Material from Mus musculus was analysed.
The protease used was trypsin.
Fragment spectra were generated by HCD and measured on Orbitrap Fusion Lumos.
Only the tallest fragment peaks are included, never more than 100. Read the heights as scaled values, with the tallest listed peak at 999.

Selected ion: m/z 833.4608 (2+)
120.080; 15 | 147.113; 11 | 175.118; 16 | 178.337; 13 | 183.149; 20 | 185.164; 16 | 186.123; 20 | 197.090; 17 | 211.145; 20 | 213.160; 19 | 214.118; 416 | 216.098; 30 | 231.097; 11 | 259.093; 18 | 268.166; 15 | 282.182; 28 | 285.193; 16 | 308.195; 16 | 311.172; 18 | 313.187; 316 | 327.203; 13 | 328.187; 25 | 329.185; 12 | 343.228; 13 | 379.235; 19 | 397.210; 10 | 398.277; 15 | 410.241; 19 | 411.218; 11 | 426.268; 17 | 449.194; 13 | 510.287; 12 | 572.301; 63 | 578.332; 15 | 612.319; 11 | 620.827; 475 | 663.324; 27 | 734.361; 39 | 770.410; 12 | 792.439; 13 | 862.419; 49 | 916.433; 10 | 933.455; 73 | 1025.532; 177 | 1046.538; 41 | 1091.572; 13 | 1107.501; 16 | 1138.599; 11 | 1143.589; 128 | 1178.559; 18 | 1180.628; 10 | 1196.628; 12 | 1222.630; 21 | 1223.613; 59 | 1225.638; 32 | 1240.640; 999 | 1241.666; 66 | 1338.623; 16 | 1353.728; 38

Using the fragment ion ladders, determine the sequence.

The precursor ion (m/z 833.4608, charge 2+) has a neutral mass of 1664.907 Da.

The y ladder begins at 19.018 (water plus a proton) and is read from the C-terminus:
y1 175.118: +156.100 = R
y3 449.194: +274.076 = perhaps C(+57.02) + N (order unknown)
y5 663.324: +214.130 = perhaps L/I + T (order unknown)
y6 734.361: +71.037 = A
y7 862.419: +128.058 = Q
y8 933.455: +71.036 = A
y9 1046.538: +113.083 = L/I
y10 1143.589: +97.051 = P
y11 1240.640: +97.051 = P
y12 1353.728: +113.088 = L/I
From the end of the y ladder to the whole peptide (MH+): 312.19 = possibly R + R

b ions: N-terminus first, starting mass one proton (1.007):
b2 214.118: +213.111 = perhaps G + R, or N + V (order unknown)
b3 313.187: +99.069 = V
b4 426.268: +113.081 = L/I

These singly charged ions give only part of the sequence: {213.111}VLPPLAQA{214.130}{274.076}R. Any L could be I.

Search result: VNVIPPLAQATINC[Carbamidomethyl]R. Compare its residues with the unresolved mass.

The gap of 213.111 is VN, calculated 213.111.
The gap of 214.130 is TI, calculated 214.132.
The gap of 274.076 is NC[Carbamidomethyl], calculated 274.074.
The peptide's calculated mass is 1664.903 Da.

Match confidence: 0.99
Peak labels: y1 175.118, y3 449.194, y5 663.324, y6 734.361, y7 862.419, y8 933.455, y9 1046.538, y10 1143.589, y10²⁺ 572.301, y11 1240.640, y11²⁺ 620.827, y12 1353.728, b2 214.118, b3 313.187, b4 426.268, y8-NH3 916.433, y11-H2O 1222.630, y11-NH3 1223.613, y11-NH3²⁺ 612.319, b2-NH3 197.090, a2 186.123, a3 285.193, a4 398.277, internal IP-CO 183.149, internal VI-CO 185.164, internal IP 211.145, internal VI 213.160, internal PLA 282.182, internal IPP 308.195, internal NVI 327.203, internal PPLA 379.235, internal PLAQ 410.241, internal PPLAQA 578.332